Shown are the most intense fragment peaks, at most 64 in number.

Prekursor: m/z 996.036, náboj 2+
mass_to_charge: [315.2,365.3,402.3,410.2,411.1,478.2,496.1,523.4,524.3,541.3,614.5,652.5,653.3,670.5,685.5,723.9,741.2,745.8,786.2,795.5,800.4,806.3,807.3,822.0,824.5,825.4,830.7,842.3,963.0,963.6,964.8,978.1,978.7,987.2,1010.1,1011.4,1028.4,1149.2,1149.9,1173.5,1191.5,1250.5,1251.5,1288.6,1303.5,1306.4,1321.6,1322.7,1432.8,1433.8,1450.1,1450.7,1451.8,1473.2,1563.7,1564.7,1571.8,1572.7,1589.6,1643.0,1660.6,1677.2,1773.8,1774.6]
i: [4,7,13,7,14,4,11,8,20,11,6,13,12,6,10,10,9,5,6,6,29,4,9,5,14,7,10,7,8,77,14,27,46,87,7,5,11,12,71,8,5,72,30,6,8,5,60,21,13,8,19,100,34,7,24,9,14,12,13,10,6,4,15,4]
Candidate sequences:
  QGELIEATWYDALVAIAK (confidence 0.90)
Mods: none | Bond coverage: 13 of 17 | Precursor neutral mass: 1990.057 Da | Residues the ladder does not order: Q1-E3, L13-V14, A17-K18
Peaks accounted for: 315.2 b3; 402.3 y4; 410.2 b4-H2O; 411.1 b4-NH3; 523.4 b5-H2O; 524.3 b5-NH3; 541.3 b5; 614.5 y6; 652.5 y12-H2O++ or b6-H2O; 670.5 b6; 685.5 y7; 741.2 b7; 800.4 y8; 824.5 b8-H2O; 842.3 b8; 963.6 y9; 987.2 precursor-H2O++; 1011.4 b9-NH3; 1028.4 b9; 1149.9 y10; 1173.5 b10-H2O; 1191.5 b10; 1250.5 y11; 1251.5 y11 13C; 1288.6 b11-H2O; 1303.5 y12-H2O; 1306.4 b11; 1321.6 y12; 1322.7 y12 13C; 1432.8 y13-H2O; 1450.7 y13; 1451.8 y13 13C; 1563.7 y14; 1564.7 y14 13C; 1571.8 b14-H2O; 1589.6 b14; 1660.6 b15; 1773.8 b16; 1774.6 b16 13C

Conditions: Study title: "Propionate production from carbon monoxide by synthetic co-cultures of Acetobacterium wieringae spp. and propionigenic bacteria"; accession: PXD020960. Species listed for the study: Acetobacterium wieringae and Anaerotignum neopropionicum DSM 3847. Experimental condition: strain: Acetobacterium wieringae strain JM + Anaerotignum neopropionicum DSM 3847; material: cell pellet; treatment: carbon monoxide with 20 mM acetate; medium: basal medium with 1 mM formate, 0.1 g/L yeast extract, 20 mM acetate, CO/N2/CO2 (50:30:20) headspace; time: day 4; extract: SDS lysate, in-gel trypsin digest; fraction: gel slice 1. The protease used was trypsin. The measurements used LTQ Orbitrap as the mass spectrometer and CID for fragmentation. Low-resolution MS/MS; allow 0.5 m/z on fragment masses.